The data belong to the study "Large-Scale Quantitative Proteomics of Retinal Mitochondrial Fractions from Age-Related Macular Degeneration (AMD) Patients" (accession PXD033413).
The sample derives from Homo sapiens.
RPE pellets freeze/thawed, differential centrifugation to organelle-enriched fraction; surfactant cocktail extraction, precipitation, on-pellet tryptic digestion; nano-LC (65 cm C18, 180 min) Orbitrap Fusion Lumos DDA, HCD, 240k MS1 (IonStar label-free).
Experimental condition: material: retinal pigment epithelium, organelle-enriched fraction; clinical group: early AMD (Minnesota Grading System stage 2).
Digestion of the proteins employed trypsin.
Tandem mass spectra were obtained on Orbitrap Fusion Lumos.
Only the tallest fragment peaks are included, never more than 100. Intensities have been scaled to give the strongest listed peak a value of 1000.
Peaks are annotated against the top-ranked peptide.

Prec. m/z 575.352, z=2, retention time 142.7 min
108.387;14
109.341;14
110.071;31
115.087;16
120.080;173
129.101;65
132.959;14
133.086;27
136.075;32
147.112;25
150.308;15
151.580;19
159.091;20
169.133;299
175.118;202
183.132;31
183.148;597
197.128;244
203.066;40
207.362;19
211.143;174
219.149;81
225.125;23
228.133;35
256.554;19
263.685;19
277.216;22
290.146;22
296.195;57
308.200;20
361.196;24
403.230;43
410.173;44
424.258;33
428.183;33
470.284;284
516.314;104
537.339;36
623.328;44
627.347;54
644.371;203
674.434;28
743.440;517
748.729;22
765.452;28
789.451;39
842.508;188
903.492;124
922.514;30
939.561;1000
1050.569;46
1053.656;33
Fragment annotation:
| m/z | ion |
|---|---|
| 169.133 | internal PV-CO |
| 175.118 | y1 |
| 183.148 | a2 |
| 197.128 | internal PV |
| 211.143 | b2 |
| 228.133 | internal VQ |
| 290.146 | y2 |
| 296.195 | internal PVV |
| 403.230 | y3 |
| 470.284 | y8^2+ |
| 516.314 | y4 |
| 537.339 | internal PVVQL |
| 627.347 | y5-NH3 |
| 644.371 | y5 |
| 743.440 | y6 |
| 842.508 | y7 |
| 939.561 | y8 |
What it could be:
  PLPVVQLLDR (confidence 99%)
PTMs: none
Monoisotopic mass: 1148.6917 Da
Cleavages seen: 8 of 9
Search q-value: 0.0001
From protein: All-trans-retinol 13,14-reductase (RETSAT, Q6NUM9)
Position in protein: 215-224
Protein's organism: Homo sapiens
Precursor neutral mass: 1148.689 Da
Specificity: one end was not made by the enzyme
Order not fixed by the main ion series: P1-L2